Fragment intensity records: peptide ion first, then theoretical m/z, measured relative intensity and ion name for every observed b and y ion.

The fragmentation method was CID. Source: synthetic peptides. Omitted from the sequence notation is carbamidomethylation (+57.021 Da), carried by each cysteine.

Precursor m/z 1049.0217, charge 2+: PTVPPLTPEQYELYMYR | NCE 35
```text
706.413 (I=30) = b7
900.437 (I=999) = y14^2
949.971 (I=60) = y15^2
1391.630 (I=100) = y10
1492.678 (I=30) = y11
1702.815 (I=20) = y13
1799.867 (I=20) = y14
```

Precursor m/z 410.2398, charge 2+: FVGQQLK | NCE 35
```text
247.144 (I=280) = b2
388.255 (I=10) = y3
516.314 (I=10) = y4
573.336 (I=999) = y5
672.404 (I=30) = y6
673.367 (I=30) = b6
```

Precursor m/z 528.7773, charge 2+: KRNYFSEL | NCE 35
```text
261.145 (I=40) = y2
285.203 (I=70) = b2
348.177 (I=70) = y3
355.193 (I=40) = b5^2
398.709 (I=120) = b6^2
399.246 (I=80) = b3
463.230 (I=999) = b7^2
464.730 (I=40) = y7^2
495.245 (I=60) = y4
562.310 (I=160) = b4
658.308 (I=20) = y5
709.378 (I=480) = b5
772.351 (I=20) = y6
796.410 (I=170) = b6
925.453 (I=100) = b7
928.452 (I=90) = y7
```

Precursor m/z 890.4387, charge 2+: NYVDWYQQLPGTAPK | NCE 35
```text
278.114 (I=20) = b2
315.203 (I=70) = y3
377.182 (I=70) = b3
416.250 (I=20) = y4
473.272 (I=20) = y5
492.209 (I=40) = b4
570.325 (I=999) = y6
678.288 (I=80) = b5
683.409 (I=250) = y7
751.886 (I=70) = y13^2
811.467 (I=160) = y8
833.417 (I=30) = y14^2
841.352 (I=110) = b6
939.526 (I=230) = y9
969.410 (I=80) = b7
1097.469 (I=130) = b8
1102.589 (I=290) = y10
1210.553 (I=659) = b9
1288.668 (I=140) = y11
1307.605 (I=30) = b10
1364.627 (I=10) = b11
1403.695 (I=270) = y12
1465.675 (I=140) = b12
1502.764 (I=60) = y13
1536.712 (I=180) = b13
```

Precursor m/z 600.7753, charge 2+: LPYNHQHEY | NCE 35
```text
182.081 (I=20) = y1
211.144 (I=30) = b2
311.124 (I=20) = y2
357.154 (I=10) = y5^2
374.207 (I=20) = b3
414.175 (I=20) = y6^2
445.717 (I=100) = b7^2
448.183 (I=90) = y3
488.250 (I=80) = b4
495.707 (I=220) = y7^2
510.238 (I=999) = b8^2
544.233 (I=480) = y8^2
576.241 (I=70) = y4
625.309 (I=60) = b5
713.300 (I=70) = y5
753.368 (I=70) = b6
827.343 (I=60) = y6
890.427 (I=170) = b7
990.406 (I=70) = y7
1019.469 (I=20) = b8
1087.459 (I=10) = y8
```

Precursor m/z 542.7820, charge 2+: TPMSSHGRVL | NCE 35
```text
199.108 (I=50) = b2
231.170 (I=20) = y2
291.180 (I=30) = y5^2
330.148 (I=50) = b3
334.696 (I=30) = y6^2
378.212 (I=110) = y7^2
387.271 (I=70) = y3
417.180 (I=60) = b4
427.701 (I=220) = b8^2
444.293 (I=999) = y4
477.235 (I=440) = b9^2
492.258 (I=619) = y9^2
504.212 (I=100) = b5
581.352 (I=240) = y5
641.271 (I=40) = b6
668.384 (I=200) = y6
698.293 (I=20) = b7
755.416 (I=450) = y7
854.394 (I=30) = b8
886.456 (I=110) = y8
953.462 (I=10) = b9
```

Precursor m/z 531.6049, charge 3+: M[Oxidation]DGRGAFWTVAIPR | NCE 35
```text
175.119 (I=10) = y1
263.070 (I=10) = b2
272.172 (I=110) = y2
278.184 (I=40) = y5^2
302.629 (I=10) = b6^2
320.091 (I=10) = b3
328.708 (I=70) = y6^2
376.163 (I=40) = b7^2
385.256 (I=320) = y3
421.748 (I=70) = y7^2
456.293 (I=999) = y4
469.203 (I=180) = b8^2
476.192 (I=20) = b4
495.282 (I=40) = y8^2
519.727 (I=380) = b9^2
555.361 (I=460) = y5
569.261 (I=490) = b10^2
604.779 (I=410) = b11^2
637.362 (I=10) = y11^2
656.409 (I=200) = y6
661.322 (I=80) = b12^2
665.873 (I=30) = y12^2
709.848 (I=10) = b13^2
723.386 (I=280) = y13^2
751.319 (I=60) = b7
842.488 (I=20) = y7
937.398 (I=60) = b8
1038.446 (I=30) = b9
```

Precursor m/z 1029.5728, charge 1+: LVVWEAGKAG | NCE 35
```text
403.230 (I=50) = y5
498.307 (I=30) = b4
532.273 (I=40) = y6
627.350 (I=100) = b5
698.387 (I=190) = b6
718.352 (I=100) = y7
755.409 (I=180) = b7
817.420 (I=80) = y8
883.504 (I=290) = b8
954.541 (I=999) = b9
```

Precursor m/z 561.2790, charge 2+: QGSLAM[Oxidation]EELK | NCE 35
```text
260.197 (I=166) = y2
389.239 (I=83) = y3
425.223 (I=166) = y7^2
468.739 (I=166) = y8^2
518.282 (I=416) = y4
665.317 (I=999) = y5
736.355 (I=999) = y6
849.439 (I=166) = y7
936.471 (I=83) = y8
```

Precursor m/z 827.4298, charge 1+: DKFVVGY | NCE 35
```text
244.129 (I=20) = b2
338.171 (I=40) = y3
391.198 (I=90) = b3
437.239 (I=20) = y4
490.266 (I=519) = b4
584.308 (I=70) = y5
589.334 (I=999) = b5
646.356 (I=390) = b6
712.403 (I=70) = y6
```

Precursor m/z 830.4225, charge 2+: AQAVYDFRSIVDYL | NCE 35
```text
271.140 (I=86) = b3
295.165 (I=148) = y2
370.208 (I=111) = b4
410.192 (I=111) = y3
509.261 (I=148) = y4
533.272 (I=74) = b5
576.296 (I=86) = b10^2
622.345 (I=37) = y5
625.830 (I=86) = b11^2
645.822 (I=25) = y10^2
648.299 (I=123) = b6
683.344 (I=604) = b12^2
695.356 (I=579) = y11^2
709.377 (I=111) = y6
730.875 (I=37) = y12^2
764.875 (I=999) = b13^2
794.904 (I=62) = y13^2
795.367 (I=86) = b7
865.478 (I=148) = y7
951.468 (I=210) = b8
1012.546 (I=173) = y8
1038.500 (I=49) = b9
1127.573 (I=197) = y9
1151.584 (I=506) = b10
1250.653 (I=654) = b11
1290.636 (I=358) = y10
1365.680 (I=284) = b12
1389.705 (I=111) = y11
1460.742 (I=111) = y12
```

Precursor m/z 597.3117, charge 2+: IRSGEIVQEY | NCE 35
```text
182.081 (I=90) = y1
270.192 (I=50) = b2
311.124 (I=110) = y2
357.224 (I=50) = b3
378.224 (I=20) = b7^2
414.246 (I=10) = b4
439.182 (I=270) = y3
442.253 (I=150) = b8^2
506.775 (I=999) = b9^2
538.251 (I=160) = y4
543.289 (I=100) = b5
651.335 (I=40) = y5
656.373 (I=330) = b6
755.441 (I=799) = b7
883.500 (I=719) = b8
924.431 (I=70) = y8
1012.542 (I=220) = b9
```